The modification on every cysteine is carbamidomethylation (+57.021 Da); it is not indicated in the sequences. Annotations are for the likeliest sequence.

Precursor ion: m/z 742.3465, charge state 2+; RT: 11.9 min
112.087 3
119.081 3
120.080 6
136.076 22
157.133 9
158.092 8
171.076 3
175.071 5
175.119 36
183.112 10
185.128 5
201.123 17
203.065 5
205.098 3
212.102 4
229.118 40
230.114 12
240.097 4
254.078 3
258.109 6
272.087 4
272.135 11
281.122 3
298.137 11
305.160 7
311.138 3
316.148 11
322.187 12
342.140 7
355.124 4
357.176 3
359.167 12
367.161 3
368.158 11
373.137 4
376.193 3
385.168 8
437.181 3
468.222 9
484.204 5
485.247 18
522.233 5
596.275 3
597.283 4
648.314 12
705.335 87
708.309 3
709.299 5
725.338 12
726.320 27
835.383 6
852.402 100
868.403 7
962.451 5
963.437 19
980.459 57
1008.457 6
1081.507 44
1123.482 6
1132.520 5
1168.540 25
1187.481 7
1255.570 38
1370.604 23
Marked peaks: y1+ +R (175.119); y2+ +F (322.187); y3+ +Y (485.247); y4+ +Y (648.314); y5+ +G (705.335); y6+ +F (852.402); y7+ +Q (980.459); y8+ +T (1081.507); y9+ +S (1168.540); y10+ +S (1255.570); y11+ +D (1370.604); b2+ +LD (229.118); b3+ +S (316.148); y1-NH3+ (158.092); y2-NH3+ (305.160); y3-NH3+ (468.222); y6-NH3+ (835.383); y7-NH3+ (963.437); b3-H2O+ (298.137); b4-H2O+ (385.168); a2+ (201.123); int SS (175.071); int DS (203.065); int FG (205.098); int TQ-H2O (212.102); int TQ (230.114); int YF (311.138); int FGY (368.158); immonium R-NH3 (112.087); immonium F (120.080); immonium Y (136.076)
Suggested sequence: LDSSTQFGYYFR
Posterior probability: 0.99
Mods: none
Bond coverage: 11 of 11
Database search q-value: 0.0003
Order not shown by the fragments: none

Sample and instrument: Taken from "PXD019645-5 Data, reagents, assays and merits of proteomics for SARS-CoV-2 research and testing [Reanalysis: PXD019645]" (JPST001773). Enzyme: trypsin. The peptides were measured on Orbitrap Fusion Lumos.